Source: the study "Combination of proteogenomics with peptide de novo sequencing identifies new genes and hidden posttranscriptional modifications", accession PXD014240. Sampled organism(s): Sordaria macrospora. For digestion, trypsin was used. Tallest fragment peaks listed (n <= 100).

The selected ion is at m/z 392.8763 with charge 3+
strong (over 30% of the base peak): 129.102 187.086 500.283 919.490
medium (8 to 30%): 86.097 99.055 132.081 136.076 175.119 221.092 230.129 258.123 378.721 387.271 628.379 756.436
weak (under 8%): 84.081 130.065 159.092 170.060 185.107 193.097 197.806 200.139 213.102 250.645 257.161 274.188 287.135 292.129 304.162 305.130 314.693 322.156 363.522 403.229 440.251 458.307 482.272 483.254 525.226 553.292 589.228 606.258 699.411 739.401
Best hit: AWYGAKPVER
Chance of being right: 0.99
Molecular formula: C55H81N15O14
Calculated monoisotopic mass: 1175.6087 Da
Explained intensity: 56%
Cleavages seen: 9 of 9
Precursor neutral mass: 1175.607 Da
Marked peaks: K-NH3 immonium (84.081) | Y immonium (136.076) | W immonium (159.092) | y1+ (175.119) | YG-CO internal (193.097) | AK internal (200.139) | YG internal (221.092) | a2+ (230.129) | y4++ (250.645) | GAK internal (257.161) | b2+ (258.123) | y2-NH3+ (287.135) | YGA internal (292.129) | y2+ (304.162) | y5++ (314.693) | y7++ (378.721) | y3+ (403.229) | y4-H2O+ (482.272) | y4-NH3+ (483.254) | y4+ (500.283) | y9++ (553.292) | y5+ (628.379) | y6+ (699.411) | y7+ (756.436)